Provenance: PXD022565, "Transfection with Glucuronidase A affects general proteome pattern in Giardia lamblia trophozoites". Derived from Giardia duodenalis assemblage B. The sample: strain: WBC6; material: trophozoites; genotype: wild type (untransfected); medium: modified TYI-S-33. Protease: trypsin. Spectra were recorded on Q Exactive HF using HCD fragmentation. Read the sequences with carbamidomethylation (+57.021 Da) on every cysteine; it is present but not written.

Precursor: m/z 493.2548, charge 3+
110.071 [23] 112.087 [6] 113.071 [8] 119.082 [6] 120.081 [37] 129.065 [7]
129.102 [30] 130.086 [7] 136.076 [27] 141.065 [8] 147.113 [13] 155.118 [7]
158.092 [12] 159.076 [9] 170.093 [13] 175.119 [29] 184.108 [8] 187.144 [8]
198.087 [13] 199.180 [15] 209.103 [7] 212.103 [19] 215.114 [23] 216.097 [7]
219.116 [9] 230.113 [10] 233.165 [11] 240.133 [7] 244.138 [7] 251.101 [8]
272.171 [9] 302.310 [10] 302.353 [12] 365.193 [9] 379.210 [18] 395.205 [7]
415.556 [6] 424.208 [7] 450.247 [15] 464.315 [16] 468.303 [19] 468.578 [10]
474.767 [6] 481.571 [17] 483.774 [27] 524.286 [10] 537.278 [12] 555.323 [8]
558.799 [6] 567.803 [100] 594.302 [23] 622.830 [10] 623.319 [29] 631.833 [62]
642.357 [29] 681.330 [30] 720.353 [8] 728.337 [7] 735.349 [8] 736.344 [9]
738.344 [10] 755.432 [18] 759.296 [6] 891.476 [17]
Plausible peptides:
  GGTQSRPLSGSAFGR	0.99
Elemental formula: C61H100N22O21
Precursor mass error: -0.5 ppm
Share of listed intensity explained: 52%
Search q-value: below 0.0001
Precursor neutral mass: 1476.743 Da
Order not shown by the fragments: G1-T3, P7-L8, F13-G14
Labelled peaks: 175.119 y(1), 379.210 y(3), 450.247 y(4), 537.278 y(5), 594.302 y(6), 681.330 y(7), 891.476 y(9), 524.286 y(10)(2+), 567.803 y(11)(2+), 631.833 y(12)(2+), 216.097 b(3), 158.092 y(1)-NH3, 215.114 y(2)-NH3, 558.799 y(11)-H2O(2+), 622.830 y(12)-H2O(2+), 623.319 y(12)-NH3(2+), 198.087 b(3)-H2O, 141.065 GT-H2O internal, 159.076 GT internal, 212.103 TQ-H2O internal, 230.113 TQ internal, 112.087 imm(R-NH3), 120.081 imm(F)